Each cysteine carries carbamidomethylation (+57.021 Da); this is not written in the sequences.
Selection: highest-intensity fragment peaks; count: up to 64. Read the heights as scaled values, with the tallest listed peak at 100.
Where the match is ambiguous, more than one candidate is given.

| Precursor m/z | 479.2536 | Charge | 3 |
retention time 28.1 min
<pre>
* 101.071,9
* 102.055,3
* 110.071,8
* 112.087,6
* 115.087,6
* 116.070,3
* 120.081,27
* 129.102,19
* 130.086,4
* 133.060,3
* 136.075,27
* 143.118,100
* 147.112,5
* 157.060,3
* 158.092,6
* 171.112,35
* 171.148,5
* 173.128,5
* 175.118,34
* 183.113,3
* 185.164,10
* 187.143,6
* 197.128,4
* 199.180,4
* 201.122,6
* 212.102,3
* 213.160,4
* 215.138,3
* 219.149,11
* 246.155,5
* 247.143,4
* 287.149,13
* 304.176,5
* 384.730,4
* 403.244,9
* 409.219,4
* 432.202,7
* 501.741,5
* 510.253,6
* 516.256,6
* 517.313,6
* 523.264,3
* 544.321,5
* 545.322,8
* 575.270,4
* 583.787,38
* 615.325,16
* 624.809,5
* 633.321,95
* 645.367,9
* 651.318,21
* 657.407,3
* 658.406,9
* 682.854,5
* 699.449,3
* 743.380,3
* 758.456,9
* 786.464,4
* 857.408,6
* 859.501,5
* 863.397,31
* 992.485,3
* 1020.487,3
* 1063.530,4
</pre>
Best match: AVVFRPDQNYAR (high, 99%)
Modifications: none; Chemical formula: C64H98N20O18; Theoretical neutral mass: 1434.7368 Da; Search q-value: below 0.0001; From protein: Branched-chain-amino-acid aminotransferase (PTTT1_LOCUS39446, A0A8J9TU29); Position in protein: 90-101; Species: Phaeodactylum tricornutum; Observed mass: 1434.739 Da
Matched peaks: {"175.118": "y(1)", "246.155": "y(2)", "409.219": "y(3)", "523.264": "y(4)", "651.318": "y(5)", "863.397": "y(7)", "432.202": "y(7)^2", "510.253": "y(8)^2", "583.787": "y(9)^2", "633.321": "y(10)^2", "682.854": "y(11)^2", "171.112": "b(2)", "158.092": "y(1)-NH3", "501.741": "y(8)-NH3^2", "575.270": "y(9)-NH3^2", "624.809": "y(10)-NH3^2", "143.118": "a(2)", "219.149": "int. VF-CO", "247.143": "int. VF", "304.176": "int. FR", "403.244": "int. VFR", "516.256": "int. FRPD", "101.071": "imm(Q)", "112.087": "imm(R-NH3)", "120.081": "imm(F)", "136.075": "imm(Y)"}

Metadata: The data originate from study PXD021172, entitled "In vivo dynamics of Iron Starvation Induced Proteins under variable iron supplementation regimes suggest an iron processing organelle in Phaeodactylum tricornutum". The sample was taken from Phaeodactylum tricornutum. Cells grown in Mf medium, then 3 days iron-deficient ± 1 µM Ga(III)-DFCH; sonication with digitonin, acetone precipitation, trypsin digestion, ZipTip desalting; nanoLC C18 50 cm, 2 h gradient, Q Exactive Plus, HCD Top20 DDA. Experimental condition: material: cells. Protease: trypsin. Run on Q Exactive Plus.